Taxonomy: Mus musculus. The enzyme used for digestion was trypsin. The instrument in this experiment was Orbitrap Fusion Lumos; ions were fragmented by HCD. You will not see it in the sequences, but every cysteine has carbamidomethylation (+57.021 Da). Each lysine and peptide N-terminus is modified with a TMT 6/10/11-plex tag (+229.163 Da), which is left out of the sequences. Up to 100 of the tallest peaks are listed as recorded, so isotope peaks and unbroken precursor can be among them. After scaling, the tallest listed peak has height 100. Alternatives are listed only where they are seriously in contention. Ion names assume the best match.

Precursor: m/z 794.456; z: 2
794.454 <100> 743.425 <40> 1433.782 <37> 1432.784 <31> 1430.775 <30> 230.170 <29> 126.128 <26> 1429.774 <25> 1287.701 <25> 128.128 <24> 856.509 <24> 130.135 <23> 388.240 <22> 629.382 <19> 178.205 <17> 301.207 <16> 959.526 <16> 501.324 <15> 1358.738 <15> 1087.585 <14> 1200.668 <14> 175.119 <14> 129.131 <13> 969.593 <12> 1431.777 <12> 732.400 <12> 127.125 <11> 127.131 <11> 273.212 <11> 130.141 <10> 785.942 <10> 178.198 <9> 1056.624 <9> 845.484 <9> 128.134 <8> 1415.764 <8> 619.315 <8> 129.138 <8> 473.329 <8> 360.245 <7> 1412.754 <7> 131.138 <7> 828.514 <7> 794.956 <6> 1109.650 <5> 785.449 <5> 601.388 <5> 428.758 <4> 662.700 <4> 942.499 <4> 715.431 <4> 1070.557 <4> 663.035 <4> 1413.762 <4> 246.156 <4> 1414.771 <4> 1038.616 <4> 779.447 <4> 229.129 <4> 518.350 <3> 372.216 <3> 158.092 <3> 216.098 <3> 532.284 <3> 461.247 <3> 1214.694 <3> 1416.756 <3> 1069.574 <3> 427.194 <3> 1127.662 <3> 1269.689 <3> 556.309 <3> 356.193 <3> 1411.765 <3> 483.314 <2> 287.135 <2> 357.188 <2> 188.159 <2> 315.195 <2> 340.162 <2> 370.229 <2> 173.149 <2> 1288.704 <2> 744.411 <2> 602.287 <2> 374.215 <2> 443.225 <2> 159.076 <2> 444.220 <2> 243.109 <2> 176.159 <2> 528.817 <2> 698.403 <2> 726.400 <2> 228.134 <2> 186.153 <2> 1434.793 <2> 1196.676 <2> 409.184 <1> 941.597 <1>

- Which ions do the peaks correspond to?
  tag reporter = 126.128, tag reporter = 127.125, tag reporter = 127.131, tag reporter = 128.128, tag reporter = 128.134, tag reporter = 129.131, tag reporter = 129.138, tag reporter = 130.135, tag reporter = 130.141, tag reporter = 131.138, y1-NH3 = 158.092, internal SA = 159.076, y1 = 175.119, internal SQ = 216.098, internal NL = 228.134, y2-NH3 = 229.129, cleaved tag = 230.170, internal QN = 243.109, y2 = 246.156, a1 = 273.212, internal ASQ = 287.135, b1 = 301.207, internal LQN = 356.193, y3-NH3 = 357.188, a2 = 360.245, b2-H2O = 370.229, y3 = 374.215, b2 = 388.240, internal SLQN = 443.225, y4-NH3 = 444.220, y4 = 461.247, a3 = 473.329, b3-H2O = 483.314, b3 = 501.324, y5 = 532.284, a4 = 601.388, y6-NH3 = 602.287, y6 = 619.315, b4 = 629.382, a5 = 715.431, b5-NH3 = 726.400, y7 = 732.400, b5 = 743.425, precursor-H2O++ = 785.449, precursor-NH3++ = 785.942, precursor++ = 794.454, precursor++ M+1 = 794.956, a6 = 828.514, y8 = 845.484, b6 = 856.509, a7 = 941.597, y9-NH3 = 942.499, y9 = 959.526, b7 = 969.593, b8-H2O = 1038.616, b8 = 1056.624, y10-H2O = 1069.574, y10-NH3 = 1070.557, y10 = 1087.585, b9-H2O = 1109.650, b9 = 1127.662, b10-H2O = 1196.676, y11 = 1200.668, b10 = 1214.694, y12-H2O = 1269.689, y12 = 1287.701, y12 M+1 = 1288.704

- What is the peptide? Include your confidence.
  1. ASLQNLLSASQAR (confidence 99%)

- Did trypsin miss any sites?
  The peptide contains none.

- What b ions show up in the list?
  b1, b2, b3, b4, b5, b6, b7, b8, b9 and b10.

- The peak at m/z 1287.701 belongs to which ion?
  For m/z 1287.701, the assignment is y12: the last 12 residues (SLQNLLSASQAR), charge 1+.